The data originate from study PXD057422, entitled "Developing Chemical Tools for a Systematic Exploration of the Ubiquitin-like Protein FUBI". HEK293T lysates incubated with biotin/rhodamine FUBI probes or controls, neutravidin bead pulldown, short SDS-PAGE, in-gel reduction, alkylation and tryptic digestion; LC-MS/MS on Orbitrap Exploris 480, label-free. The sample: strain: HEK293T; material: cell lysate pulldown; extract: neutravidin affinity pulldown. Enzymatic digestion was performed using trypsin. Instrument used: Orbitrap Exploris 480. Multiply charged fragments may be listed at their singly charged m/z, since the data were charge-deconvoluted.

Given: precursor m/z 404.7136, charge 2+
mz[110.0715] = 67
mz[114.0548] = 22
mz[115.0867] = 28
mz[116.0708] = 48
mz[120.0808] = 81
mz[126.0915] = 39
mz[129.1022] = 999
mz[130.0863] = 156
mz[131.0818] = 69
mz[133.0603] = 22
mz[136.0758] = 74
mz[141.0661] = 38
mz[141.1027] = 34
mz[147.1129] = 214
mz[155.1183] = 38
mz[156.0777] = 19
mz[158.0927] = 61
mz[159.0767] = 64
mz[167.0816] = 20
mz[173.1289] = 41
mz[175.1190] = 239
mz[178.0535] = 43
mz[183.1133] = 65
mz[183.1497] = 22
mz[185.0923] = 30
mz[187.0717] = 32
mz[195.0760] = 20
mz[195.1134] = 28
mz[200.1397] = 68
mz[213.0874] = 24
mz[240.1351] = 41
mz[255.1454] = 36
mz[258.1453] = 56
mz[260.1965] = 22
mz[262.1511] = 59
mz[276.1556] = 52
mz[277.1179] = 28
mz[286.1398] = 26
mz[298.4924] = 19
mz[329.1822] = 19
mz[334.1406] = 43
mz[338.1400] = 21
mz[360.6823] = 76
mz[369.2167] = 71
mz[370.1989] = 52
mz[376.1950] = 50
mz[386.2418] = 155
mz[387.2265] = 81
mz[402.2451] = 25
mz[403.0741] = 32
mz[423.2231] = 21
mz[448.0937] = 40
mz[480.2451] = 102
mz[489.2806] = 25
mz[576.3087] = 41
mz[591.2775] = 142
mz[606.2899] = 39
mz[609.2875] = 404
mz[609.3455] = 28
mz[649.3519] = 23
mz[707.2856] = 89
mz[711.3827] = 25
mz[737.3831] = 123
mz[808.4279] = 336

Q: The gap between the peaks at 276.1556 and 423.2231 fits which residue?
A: Between the peaks lies a gap of 147.0675, matching phenylalanine (F), for which the residue mass is 147.0684.

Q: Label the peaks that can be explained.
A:
- y1 +K, 147.11
- y2 +E, 276.16
- y3 +F, 423.22
- y4 +G, 480.25
- y5 +E, 609.29
- y6 +K, 737.38
- b2 +AK, 200.14
- b3 +E, 329.18
- y1-H2O, 129.10
- y1-NH3, 130.09
- y2-H2O, 258.15
- y5-H2O, 591.28
- y6-NH3(2+), 360.68
- b2-NH3, 183.11
- b4-NH3(2+), 185.09
- int. EGF, 334.14
- imm(F), 120.08

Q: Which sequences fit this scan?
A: AKEGFEK 99%

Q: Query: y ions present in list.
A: y1, y2, y3, y4, y5 and y6.

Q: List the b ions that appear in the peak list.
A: b2 and b3.